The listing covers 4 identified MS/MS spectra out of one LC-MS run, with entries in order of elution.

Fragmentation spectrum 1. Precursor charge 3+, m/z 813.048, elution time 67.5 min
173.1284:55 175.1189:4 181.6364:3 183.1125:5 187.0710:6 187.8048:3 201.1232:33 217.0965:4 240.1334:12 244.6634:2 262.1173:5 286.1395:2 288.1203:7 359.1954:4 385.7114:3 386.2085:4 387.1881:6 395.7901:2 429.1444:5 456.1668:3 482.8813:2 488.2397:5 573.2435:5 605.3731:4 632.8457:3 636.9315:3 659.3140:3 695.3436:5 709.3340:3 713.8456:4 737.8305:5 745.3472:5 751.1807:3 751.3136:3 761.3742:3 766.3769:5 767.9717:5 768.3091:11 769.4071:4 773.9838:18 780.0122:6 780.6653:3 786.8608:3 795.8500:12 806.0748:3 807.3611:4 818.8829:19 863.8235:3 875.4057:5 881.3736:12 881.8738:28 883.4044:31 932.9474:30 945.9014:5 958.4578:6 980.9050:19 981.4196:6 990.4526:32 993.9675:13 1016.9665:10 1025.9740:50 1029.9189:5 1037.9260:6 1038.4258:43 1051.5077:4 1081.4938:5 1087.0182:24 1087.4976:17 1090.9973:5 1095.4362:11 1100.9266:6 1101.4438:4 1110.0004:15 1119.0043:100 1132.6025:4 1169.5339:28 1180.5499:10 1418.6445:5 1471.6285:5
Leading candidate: VTGEADVEFATHEDAVAAM[Oxidation]SKDK - 0.99
Cleavages seen: 15 of 22 | Source protein: Heterogeneous nuclear ribonucleoprotein H (HNRNPH1, P31943)
Explained peaks: 173.1284 (a2); 183.1125 (b2-H2O); 187.0710 (internal GE); 201.1232 (b2); 240.1334 (b3-H2O); 286.1395 (internal ADV); 288.1203 (internal TGE); 387.1881 (b4); 573.2435 (b6); 659.3140 (y12++); 695.3436 (y6); 745.3472 (y14++); 751.3136 (b14++); 766.3769 (y7); 807.3611 (parent-NH3+++); 818.8829 (y15++); 883.4044 (y16++); 932.9474 (y17++); 958.4578 (y18-CH4SO++); 990.4526 (y18++); 993.9675 (y19-CH4SO++); 1016.9665 (y19-H2O++); 1025.9740 (y19++); 1051.5077 (y10); 1081.4938 (y20-H2O++); 1110.0004 (y21-H2O++); 1119.0043 (y21++); 1169.5339 (y22++); 1180.5499 (y11); 1418.6445 (y13)

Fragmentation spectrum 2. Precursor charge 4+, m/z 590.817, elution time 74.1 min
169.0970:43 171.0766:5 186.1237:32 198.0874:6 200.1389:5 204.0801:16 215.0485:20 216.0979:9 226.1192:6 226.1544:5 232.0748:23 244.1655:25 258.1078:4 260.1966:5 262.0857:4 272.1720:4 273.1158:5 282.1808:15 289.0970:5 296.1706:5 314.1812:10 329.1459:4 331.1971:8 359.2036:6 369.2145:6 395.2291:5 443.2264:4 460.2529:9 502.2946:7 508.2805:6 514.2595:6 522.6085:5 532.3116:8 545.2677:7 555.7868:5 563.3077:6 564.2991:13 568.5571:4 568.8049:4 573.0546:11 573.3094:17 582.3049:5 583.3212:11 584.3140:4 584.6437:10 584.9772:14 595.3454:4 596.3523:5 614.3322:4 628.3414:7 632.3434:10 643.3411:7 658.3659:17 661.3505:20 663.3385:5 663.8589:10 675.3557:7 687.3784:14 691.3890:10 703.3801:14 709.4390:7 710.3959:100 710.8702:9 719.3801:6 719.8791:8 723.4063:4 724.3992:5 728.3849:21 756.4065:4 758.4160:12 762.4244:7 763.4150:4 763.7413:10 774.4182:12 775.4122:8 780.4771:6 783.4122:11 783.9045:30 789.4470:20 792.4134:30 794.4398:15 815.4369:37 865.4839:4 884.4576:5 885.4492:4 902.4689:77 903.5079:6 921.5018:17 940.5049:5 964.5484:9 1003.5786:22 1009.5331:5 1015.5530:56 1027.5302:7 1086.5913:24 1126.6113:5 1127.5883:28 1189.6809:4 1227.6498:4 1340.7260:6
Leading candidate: AC[Carbamidomethyl]GVSRPVIAC[Carbamidomethyl]SVTIKEGSQLK - 0.99
Cleavages seen: 13 of 21 | Source protein: NHP2-like protein 1 (SNU13, P55769)
Explained peaks: 204.0801 (a2); 232.0748 (b2); 260.1966 (y2); 289.0970 (b3); 395.2291 (y7++); 502.2946 (y9++); 532.3116 (y5); 573.0546 (y21++++); 573.3094 (y21++++ M+1); 595.3454 (y11++); 643.3411 (y6-H2O); 658.3659 (y18+++); 661.3505 (y6); 675.3557 (y12++); 691.3890 (y19+++); 710.3959 (y20+++); 710.8702 (y13++); 758.4160 (y14-H2O++); 763.7413 (y21+++); 789.4470 (y7); 865.4839 (y16++); 940.5049 (b9); 1003.5786 (y9); 1189.6809 (y11)

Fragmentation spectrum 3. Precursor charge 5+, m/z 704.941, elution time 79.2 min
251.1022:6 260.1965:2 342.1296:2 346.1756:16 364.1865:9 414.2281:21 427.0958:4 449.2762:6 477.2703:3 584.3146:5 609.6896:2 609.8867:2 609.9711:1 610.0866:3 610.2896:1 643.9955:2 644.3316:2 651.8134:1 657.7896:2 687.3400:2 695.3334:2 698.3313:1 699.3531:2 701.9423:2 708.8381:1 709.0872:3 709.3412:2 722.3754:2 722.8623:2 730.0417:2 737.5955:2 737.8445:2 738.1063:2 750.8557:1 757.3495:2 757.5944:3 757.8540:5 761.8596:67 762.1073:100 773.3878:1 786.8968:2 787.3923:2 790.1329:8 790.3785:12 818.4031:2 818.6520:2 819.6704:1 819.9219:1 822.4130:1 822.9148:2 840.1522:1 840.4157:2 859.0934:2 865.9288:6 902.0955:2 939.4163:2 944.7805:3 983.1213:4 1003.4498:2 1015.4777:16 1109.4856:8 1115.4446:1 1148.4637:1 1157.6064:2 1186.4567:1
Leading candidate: YSLIPDEEEEKEEAKSAEFEKPDPTRNPSR - 0.90
Cleavages seen: 13 of 29 | Source protein: Zinc finger CCHC domain-containing protein 17 (ZCCHC17, Q9NP64)
Explained peaks: 251.1022 (b2); 342.1296 (internal PDE); 346.1756 (b3-H2O); 364.1865 (b3); 414.2281 (y7++); 449.2762 (a4); 477.2703 (b4); 584.3146 (y10++); 643.9955 (y17+++); 644.3316 (y17+++ M+1); 722.3754 (y12++); 786.8968 (y13++); 787.3923 (y13++ M+1); 818.4031 (b7); 822.4130 (y14++); 822.9148 (y14++ M+1); 865.9288 (y15++); 944.7805 (y24+++); 983.1213 (y25+++); 1015.4777 (y26+++)

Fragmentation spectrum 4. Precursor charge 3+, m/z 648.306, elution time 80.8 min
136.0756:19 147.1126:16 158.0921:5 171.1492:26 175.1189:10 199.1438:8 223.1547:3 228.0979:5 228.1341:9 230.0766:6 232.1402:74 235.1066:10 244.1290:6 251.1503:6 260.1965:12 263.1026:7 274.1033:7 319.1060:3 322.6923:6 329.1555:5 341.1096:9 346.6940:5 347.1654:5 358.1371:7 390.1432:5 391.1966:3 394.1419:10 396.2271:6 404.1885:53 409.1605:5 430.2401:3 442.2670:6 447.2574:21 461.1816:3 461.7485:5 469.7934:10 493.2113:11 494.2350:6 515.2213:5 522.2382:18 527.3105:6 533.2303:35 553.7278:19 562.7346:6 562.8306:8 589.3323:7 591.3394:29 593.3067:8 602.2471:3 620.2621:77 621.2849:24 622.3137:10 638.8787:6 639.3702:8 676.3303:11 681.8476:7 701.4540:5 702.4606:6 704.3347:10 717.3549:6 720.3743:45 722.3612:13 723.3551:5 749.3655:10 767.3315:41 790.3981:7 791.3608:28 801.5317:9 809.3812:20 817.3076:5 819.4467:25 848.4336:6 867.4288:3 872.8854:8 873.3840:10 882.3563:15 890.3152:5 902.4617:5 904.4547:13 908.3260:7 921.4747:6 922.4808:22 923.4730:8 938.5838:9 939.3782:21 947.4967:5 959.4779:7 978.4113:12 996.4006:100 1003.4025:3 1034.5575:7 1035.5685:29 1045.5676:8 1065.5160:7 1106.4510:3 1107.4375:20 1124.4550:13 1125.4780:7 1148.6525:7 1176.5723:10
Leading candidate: VVKDFMVQGGDFSEGN[Deamidated]GR - 0.99
Cleavages seen: 15 of 17 | Source protein: Peptidyl-prolyl cis-trans isomerase G (PPIG, Q13427)
Explained peaks: 158.0921 (y1-NH3); 171.1492 (a2); 175.1189 (y1); 199.1438 (b2); 228.1341 (internal VQ); 230.0766 (internal GGD); 232.1402 (y2); 235.1066 (internal FS); 244.1290 (internal KD); 263.1026 (internal DF); 274.1033 (internal SEG); 329.1555 (y3-H2O); 347.1654 (y3); 358.1371 (internal QGGD); 391.1966 (internal KDF); 394.1419 (internal DFM); 404.1885 (y4); 442.2670 (b4); 493.2113 (internal DFMV); 515.2213 (y5-H2O); 522.2382 (internal KDFM); 533.2303 (y5); 553.7278 (y11-H2O++); 562.7346 (y11++); 589.3323 (b5); 602.2471 (y6-H2O); 620.2621 (y6); 720.3743 (b6); 767.3315 (y7); 819.4467 (b7); 872.8854 (y16++); 873.3840 (y16++ M+1); 882.3563 (y8); 939.3782 (y9); 947.4967 (b8); 996.4006 (y10); 1106.4510 (y11-H2O); 1107.4375 (y11-NH3); 1124.4550 (y11); 1176.5723 (b11)
Looks chimeric with: IGADHVQSLLLK, 2+, precursor 647.38. Ions: 147.1126 (y1); 260.1965 (y2); 494.2350 (b5); 593.3067 (b6); 701.4540 (y6); 921.4747 (b9); 1034.5575 (b10)

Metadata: Organism: Homo sapiens. The digesting enzyme was trypsin. Fragmentation was done with HCD.